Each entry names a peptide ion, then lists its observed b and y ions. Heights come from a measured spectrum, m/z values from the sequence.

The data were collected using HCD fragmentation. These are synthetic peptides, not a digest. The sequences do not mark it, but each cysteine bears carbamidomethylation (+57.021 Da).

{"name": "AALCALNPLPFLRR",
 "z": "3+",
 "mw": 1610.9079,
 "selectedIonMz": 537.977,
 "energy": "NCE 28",
 "ions": [[143.081, 8, "b2"], [175.119, 1, "y1"], [256.166, 5, "b3"], [344.716, 1, "y5^2"], [401.258, 1, "y6^2"], [416.196, 1, "b4"], [449.785, 6, "y7^2"], [487.233, 1, "b5"], [506.806, 9, "y8^2"], [563.348, 20, "y9^2"], [598.867, 60, "y10^2"], [600.317, 1, "b6"], [678.882, 100, "y11^2"], [688.425, 2, "y5"], [714.360, 1, "b7"], [735.424, 35, "y12^2"], [770.943, 3, "y13^2"], [898.562, 1, "y7"], [1012.605, 1, "y8"]]}

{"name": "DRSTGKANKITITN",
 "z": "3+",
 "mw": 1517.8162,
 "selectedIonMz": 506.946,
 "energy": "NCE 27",
 "ions": [[133.061, 96, "y1"], [234.108, 71, "y2"], [272.135, 2, "b2"], [323.169, 3, "b6^2"], [347.193, 3, "y3"], [358.688, 8, "b7^2"], [415.709, 3, "b8^2"], [437.753, 1, "y8^2"], [460.215, 3, "b4"], [479.757, 10, "b9^2"], [517.237, 11, "b5"], [536.299, 22, "b10^2"], [561.324, 1, "y5"], [586.823, 39, "b11^2"], [624.351, 1, "y12^2"], [643.365, 100, "b12^2"], [645.331, 9, "b6"], [689.419, 1, "y6"], [693.889, 94, "b13^2"], [716.369, 2, "b7"], [803.462, 4, "y7"], [830.411, 1, "b8"], [874.499, 4, "y8"], [958.506, 1, "b9"], [1071.591, 1, "b10"], [1172.638, 1, "b11"]]}

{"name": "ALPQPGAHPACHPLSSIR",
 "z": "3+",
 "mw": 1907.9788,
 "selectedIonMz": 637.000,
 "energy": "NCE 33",
 "ions": [[175.119, 5, "y1"], [185.128, 4, "b2"], [336.706, 3, "y6^2"], [375.235, 1, "y3"], [405.235, 1, "y7^2"], [462.267, 3, "y4"], [485.250, 1, "y8^2"], [520.769, 1, "y9^2"], [569.295, 14, "y10^2"], [575.351, 1, "y5"], [619.298, 1, "b12^2"], [637.825, 8, "y11^2"], [672.404, 16, "y6"], [701.854, 5, "y13^2"], [750.380, 100, "y14^2"], [772.410, 1, "b8"], [809.463, 4, "y7"], [862.936, 8, "y16^2"], [969.493, 5, "y8"], [1040.531, 4, "y9"], [1137.583, 35, "y10"], [1274.642, 2, "y11"], [1499.754, 1, "y14"]]}

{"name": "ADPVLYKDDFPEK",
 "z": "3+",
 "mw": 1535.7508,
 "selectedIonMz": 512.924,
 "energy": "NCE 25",
 "ions": [[147.113, 3, "y1"], [187.071, 17, "b2"], [284.124, 1, "b3"], [373.208, 4, "y3"], [439.716, 2, "y7^2"], [520.277, 7, "y4"], [521.248, 4, "y8^2"], [577.790, 23, "y9^2"], [627.324, 11, "y10^2"], [635.304, 3, "y5"], [675.851, 100, "y11^2"], [733.364, 8, "y12^2"], [750.330, 4, "y6"], [878.425, 3, "y7"], [1041.489, 4, "y8"], [1154.573, 4, "y9"]]}